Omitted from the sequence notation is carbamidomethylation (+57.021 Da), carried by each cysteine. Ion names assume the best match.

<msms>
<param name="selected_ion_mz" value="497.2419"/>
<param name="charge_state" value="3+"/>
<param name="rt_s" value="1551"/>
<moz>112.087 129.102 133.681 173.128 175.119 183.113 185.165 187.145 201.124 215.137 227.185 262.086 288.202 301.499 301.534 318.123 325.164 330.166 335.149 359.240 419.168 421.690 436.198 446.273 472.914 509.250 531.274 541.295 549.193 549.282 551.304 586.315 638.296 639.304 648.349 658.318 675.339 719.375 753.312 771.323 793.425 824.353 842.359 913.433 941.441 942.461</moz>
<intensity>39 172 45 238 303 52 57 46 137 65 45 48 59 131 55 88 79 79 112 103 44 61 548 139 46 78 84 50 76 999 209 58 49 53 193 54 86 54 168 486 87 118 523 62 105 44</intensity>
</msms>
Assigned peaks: immonium R-NH3 112.09; y1 175.12; int(LT-CO) 187.15; int(LT) 215.14; int(TC) 262.09; y2-NH3 318.12; b3-H2O 325.16; y2 335.15; y3-NH3 419.17; b8 2+ 421.69; y3 436.20; b5-H2O 509.25; y4-H2O 531.27; y4 549.28; b6-H2O 638.30; y5 648.35; y6 719.38; b7-H2O 753.31; b7 771.32; b8-H2O 824.35; b8 842.36; a9 913.43; b9 941.44
Suggested sequence: EGRPSEDAVLTCR (confidence 0.99)
PTMs: only the fixed ones | Elemental formula: C59H100N20O23S | Theoretical neutral mass: 1488.6991 Da | Precursor error: +3.2 ppm | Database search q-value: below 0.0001 | Measured neutral mass: 1488.704 Da | Order not fixed by the main ion series: E1-D7

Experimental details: The specimen is from Streptomyces peucetius subsp. caesius. The proteins were cleaved with trypsin. Precursors were fragmented using HCD; instrument: Q Exactive HF.